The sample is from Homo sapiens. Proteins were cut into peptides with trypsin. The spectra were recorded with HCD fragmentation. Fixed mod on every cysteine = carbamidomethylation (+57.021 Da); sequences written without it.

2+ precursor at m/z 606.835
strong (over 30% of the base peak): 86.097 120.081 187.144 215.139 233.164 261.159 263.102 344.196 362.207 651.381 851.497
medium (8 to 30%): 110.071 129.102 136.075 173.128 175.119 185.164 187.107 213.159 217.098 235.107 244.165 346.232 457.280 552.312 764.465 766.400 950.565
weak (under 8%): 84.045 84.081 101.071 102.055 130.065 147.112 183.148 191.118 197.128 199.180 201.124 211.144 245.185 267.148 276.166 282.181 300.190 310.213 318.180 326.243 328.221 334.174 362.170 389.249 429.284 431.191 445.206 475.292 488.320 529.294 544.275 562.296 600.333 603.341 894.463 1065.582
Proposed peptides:
1) FDVSLVYLTR, secure
Formula: C57H89N13O16 | Explained intensity: 64% | Source protein: Transcription factor E2F6 (E2F6, O75461) | Protein's organism: Homo sapiens | Residues the ladder does not order: none
Peaks accounted for:
- imm(L/I), 86.097
- imm(F), 120.081
- imm(Y), 136.075
- int. SL-28, 173.128
- y1, 175.119
- int. LV-28, 185.164
- int. VS, 187.107
- int. LT-28, 187.144
- int. LT-18, 197.128
- int. SL, 201.124
- int. LV, 213.159
- int. LT, 215.139
- a2, 235.107
- b2, 263.102
- y2, 276.166
- int. VSL-18, 282.181
- int. VSL, 300.190
- a3, 334.174
- b3, 362.170
- y3, 389.249
- b4-18, 431.191
- b5-18, 544.275
- y4, 552.312
- y5, 651.381
- y6, 764.465
- y7, 851.497
- y8, 950.565
- y9, 1065.582